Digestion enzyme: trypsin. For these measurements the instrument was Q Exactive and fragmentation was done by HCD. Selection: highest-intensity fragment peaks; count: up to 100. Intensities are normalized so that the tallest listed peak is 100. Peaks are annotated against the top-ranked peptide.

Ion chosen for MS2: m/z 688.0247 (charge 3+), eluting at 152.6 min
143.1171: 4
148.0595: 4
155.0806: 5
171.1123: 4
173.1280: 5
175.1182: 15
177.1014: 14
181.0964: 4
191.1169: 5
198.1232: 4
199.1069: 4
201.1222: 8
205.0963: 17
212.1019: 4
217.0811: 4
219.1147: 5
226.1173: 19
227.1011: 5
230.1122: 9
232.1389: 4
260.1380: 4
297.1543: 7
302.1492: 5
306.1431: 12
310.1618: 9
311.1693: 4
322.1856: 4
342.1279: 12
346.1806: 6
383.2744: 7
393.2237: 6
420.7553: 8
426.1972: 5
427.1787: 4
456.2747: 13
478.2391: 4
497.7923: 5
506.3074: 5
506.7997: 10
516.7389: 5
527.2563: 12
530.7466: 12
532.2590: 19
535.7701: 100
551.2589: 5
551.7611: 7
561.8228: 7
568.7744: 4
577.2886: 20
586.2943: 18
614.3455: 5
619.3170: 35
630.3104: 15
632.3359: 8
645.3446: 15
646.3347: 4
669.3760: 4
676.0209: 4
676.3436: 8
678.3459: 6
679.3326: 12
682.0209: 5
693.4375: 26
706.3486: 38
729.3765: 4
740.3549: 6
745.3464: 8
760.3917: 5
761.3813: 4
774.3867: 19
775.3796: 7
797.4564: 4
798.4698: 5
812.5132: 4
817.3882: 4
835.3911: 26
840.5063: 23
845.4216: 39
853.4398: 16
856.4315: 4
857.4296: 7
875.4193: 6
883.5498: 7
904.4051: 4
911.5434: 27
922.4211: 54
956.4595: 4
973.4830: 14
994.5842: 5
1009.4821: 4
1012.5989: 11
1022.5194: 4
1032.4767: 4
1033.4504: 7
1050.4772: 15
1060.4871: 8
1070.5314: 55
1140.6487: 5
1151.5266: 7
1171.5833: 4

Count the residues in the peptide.
Residues: 19.

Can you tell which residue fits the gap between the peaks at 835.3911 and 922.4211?
For a gap of 87.0300, the match is serine (S), with residue mass 87.0320.

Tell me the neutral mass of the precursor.
By the relation M = (m/z − 1.00728) × 3, M is 2061.052 Da.

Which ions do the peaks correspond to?
175.1182 → y1
322.1856 → y2
393.2237 → y3
619.3170 → y5
310.1618 → y5²⁺
706.3486 → y6
835.3911 → y7
922.4211 → y8
1050.4772 → y9
1151.5266 → y10
383.2744 → b3
693.4375 → b7
840.5063 → b8
420.7553 → b8²⁺
911.5434 → b9
456.2747 → b9²⁺
1012.5989 → b10
506.7997 → b10²⁺
1140.6487 → b11
614.3455 → b12²⁺
817.3882 → y7-H2O
904.4051 → y8-H2O
1032.4767 → y9-H2O
1033.4504 → y9-NH3
516.7389 → y9-H2O²⁺
994.5842 → b10-H2O
497.7923 → b10-H2O²⁺
561.8228 → b11-H2O²⁺
812.5132 → a8
883.5498 → a9
682.0209 → prec-H2O³⁺
212.1019 → int PGG
311.1693 → int PGGV

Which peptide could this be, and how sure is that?
LLRPGGVFATQSESPEAFR
Reliability: 0.99

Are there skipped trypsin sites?
There are none.